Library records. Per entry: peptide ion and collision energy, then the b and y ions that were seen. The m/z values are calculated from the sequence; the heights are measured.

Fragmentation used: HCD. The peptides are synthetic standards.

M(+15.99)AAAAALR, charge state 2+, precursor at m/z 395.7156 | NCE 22
175.119 14 y1
219.080 53 b2
286.679 1 y6 2+
288.203 5 y2
290.117 26 b3
359.240 26 y3
361.154 7 b4
430.277 36 y4
432.191 1 b5
501.314 74 y5
503.228 1 b6
572.352 100 y6
643.389 24 y7

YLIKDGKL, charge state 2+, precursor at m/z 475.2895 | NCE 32
132.102 15 y1
260.197 6 y2
277.155 57 b2
280.674 2 y5 2+
317.218 20 y3
337.216 12 y6 2+
390.239 3 b3
393.758 16 y7 2+
409.742 5 b7 2+
432.245 27 y4
560.340 59 y5
633.361 10 b5
673.424 100 y6
690.382 3 b6
786.508 24 y7
818.477 6 b7

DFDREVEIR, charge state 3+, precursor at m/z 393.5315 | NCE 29
175.119 16 y1
263.103 3 b2
288.203 44 y2
401.233 29 y6 2+
417.246 29 y3
458.746 100 y7 2+
516.314 6 y4
532.280 18 y8 2+
534.231 3 b4
645.357 5 y5
663.273 7 b5

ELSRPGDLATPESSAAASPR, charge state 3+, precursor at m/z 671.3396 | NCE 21
272.172 4 y2
359.204 9 y3
430.241 10 y4
434.730 2 b8 2+
470.248 9 b9 2+
486.267 2 b4
486.741 100 y10 2+
501.278 19 y5
520.772 31 b10 2+
537.265 18 y11 2+
572.315 10 y6
633.820 4 b12 2+
659.347 19 y7
677.336 5 b13 2+
720.852 3 b14 2+
746.379 12 y8
755.368 2 b7
756.370 6 b15 2+
763.876 2 y16 2+
791.889 6 b16 2+
827.408 5 b17 2+
868.452 3 b8
870.924 2 b18 2+
875.422 4 y9
885.442 3 y18 2+
939.489 13 b9
972.474 39 y10
1040.537 39 b10
1073.522 3 y11

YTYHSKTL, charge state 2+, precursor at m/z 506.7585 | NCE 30
132.102 47 y1
233.150 97 y2
265.118 86 b2
361.245 23 y3
374.703 84 y6 2+
390.687 14 b6 2+
425.227 72 y7 2+
441.211 79 b7 2+
448.277 64 y4
565.241 25 b4
585.336 100 y5
652.273 29 b5
748.399 90 y6
780.367 63 b6
849.446 60 y7
881.415 24 b7